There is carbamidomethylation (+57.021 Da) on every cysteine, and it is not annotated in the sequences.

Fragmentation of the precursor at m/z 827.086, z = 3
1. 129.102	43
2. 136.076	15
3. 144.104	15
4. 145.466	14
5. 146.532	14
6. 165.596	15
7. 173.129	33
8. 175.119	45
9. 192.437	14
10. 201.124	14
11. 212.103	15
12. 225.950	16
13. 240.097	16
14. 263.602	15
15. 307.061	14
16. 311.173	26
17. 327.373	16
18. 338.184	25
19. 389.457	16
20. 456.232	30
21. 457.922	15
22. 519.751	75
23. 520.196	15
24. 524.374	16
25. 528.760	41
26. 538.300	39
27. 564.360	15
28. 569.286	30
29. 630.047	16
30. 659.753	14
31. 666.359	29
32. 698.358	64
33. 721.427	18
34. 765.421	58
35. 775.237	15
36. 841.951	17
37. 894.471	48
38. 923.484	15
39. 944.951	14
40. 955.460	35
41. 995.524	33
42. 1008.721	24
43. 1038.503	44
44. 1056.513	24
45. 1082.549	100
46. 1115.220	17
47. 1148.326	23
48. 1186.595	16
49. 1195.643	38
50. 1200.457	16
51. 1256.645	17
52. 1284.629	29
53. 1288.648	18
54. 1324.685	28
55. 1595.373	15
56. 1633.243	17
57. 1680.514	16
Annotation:
| m/z | ion |
|---|---|
| 136.076 | Imm-Y |
| 173.129 | internal TV-CO |
| 175.119 | y1 |
| 201.124 | internal TV |
| 338.184 | y2 |
| 456.232 | b3 |
| 519.751 | b8-H2O++ |
| 528.760 | b8++ |
| 538.300 | y4 |
| 569.286 | b9-H2O++ |
| 666.359 | y5 |
| 698.358 | b5 |
| 765.421 | y6 |
| 894.471 | y7 |
| 955.460 | b7 |
| 995.524 | y8 |
| 1038.503 | b8-H2O |
| 1056.513 | b8 |
| 1082.549 | y9 |
| 1195.643 | y10 |
| 1284.629 | b10 |
| 1324.685 | y11 |
Candidates, best first:
  (carb)-RQQLEEQTVELSTEVQSLYR [0.99]
Modified residues: carbamylation on the N-terminus; Formula: C104H171N31O39; Theoretical neutral mass: 2478.2350 Da; Matched intensity: 59%; Protein match: DNA repair protein RAD50 (RAD50, Q92878); Observed mass: 2478.236 Da; Residues the ladder does not order: R1-Q3, L4-E5, E6-Q7, S17-L18

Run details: The sample is from Homo sapiens. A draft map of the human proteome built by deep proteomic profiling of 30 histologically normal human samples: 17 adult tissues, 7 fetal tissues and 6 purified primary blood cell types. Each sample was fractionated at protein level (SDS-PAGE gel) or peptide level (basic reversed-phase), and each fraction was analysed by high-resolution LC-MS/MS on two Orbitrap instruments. Conditions of this sample: clinical group: histologically normal; time: fetal; material: ovary; extract: basic reversed-phase peptide fractionation; method: basic reversed-phase fractionation, LTQ Orbitrap Elite; fraction: 07. Protease for the digest: trypsin. Tandem mass spectra were obtained by HCD.